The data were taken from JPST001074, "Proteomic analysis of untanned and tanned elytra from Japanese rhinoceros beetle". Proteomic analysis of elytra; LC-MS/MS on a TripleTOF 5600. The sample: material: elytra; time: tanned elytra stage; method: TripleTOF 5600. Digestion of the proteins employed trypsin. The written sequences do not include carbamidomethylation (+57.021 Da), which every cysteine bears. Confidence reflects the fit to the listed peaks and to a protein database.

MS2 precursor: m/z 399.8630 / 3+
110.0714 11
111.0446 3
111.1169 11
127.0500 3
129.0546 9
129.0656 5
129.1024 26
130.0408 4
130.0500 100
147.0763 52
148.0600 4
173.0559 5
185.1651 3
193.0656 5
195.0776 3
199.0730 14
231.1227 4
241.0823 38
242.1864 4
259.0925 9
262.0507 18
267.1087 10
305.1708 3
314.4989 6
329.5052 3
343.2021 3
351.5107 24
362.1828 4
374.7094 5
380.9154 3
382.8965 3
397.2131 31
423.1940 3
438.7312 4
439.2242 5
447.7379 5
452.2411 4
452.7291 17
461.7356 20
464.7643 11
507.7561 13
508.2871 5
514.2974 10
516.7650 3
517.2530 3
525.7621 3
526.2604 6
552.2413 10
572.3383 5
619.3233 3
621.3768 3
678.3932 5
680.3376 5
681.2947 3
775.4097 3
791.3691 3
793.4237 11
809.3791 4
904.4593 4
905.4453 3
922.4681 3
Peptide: IKHELGDEEQ
ID confidence: 0.98
PTMs: none
Formula: C50H80N14O20
Precursor mass error: -0.1 ppm
Explained intensity: 51%
Cleavages seen: 7 of 9
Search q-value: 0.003
Residues the ladder does not order: I1-K2, H3-E4
Interpreted peaks:
110.07  imm(H)
129.07  y1-H2O
130.05  y1-NH3
147.08  y1
173.06  internal-GD
242.19  b2
259.09  y2-NH3
267.11  internal-HE
397.21  b7(2+)
452.73  b8-H2O(2+)
461.74  b8(2+)
508.29  b4
517.25  b9-H2O(2+)
526.26  b9(2+)
621.38  b5
678.39  b6
775.41  b7-H2O
793.42  b7
904.46  b8-H2O
905.45  b8-NH3
922.47  b8